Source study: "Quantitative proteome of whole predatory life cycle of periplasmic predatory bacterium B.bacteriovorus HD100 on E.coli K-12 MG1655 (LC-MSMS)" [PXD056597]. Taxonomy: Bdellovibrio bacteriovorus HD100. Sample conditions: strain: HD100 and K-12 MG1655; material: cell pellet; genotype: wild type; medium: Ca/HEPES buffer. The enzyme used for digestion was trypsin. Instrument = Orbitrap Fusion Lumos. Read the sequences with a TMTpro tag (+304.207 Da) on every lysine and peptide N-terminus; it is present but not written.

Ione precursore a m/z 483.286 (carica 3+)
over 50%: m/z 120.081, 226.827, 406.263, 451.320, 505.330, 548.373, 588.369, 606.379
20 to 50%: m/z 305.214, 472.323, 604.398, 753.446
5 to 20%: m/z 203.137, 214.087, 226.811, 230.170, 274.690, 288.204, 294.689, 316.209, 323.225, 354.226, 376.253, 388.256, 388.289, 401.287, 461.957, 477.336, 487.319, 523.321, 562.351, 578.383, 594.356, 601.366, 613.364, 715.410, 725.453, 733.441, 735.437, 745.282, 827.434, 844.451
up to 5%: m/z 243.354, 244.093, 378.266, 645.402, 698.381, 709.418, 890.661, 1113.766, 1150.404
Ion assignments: y2 (288.204), intact tag (305.214), a1 (378.266), y3 (401.287), b1 (406.263), y4 (472.323), a2 (477.336), b2-H2O (487.319), b2 (505.330), y5 (601.366), b3 (604.398), y6-NH3 (698.381), y6 (715.410), b4 (733.441), y7 (844.451)
Sequence: TVVENEALIR [0.99]
PTMs: only the fixed ones | Chemical formula: C57[13C]7H111N15[15N]2O20 | Backbone bonds with an ion: 8 of 9 | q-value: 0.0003 | Protein's organism: Bdellovibrio bacteriovorus | Measured neutral mass: 1446.836 Da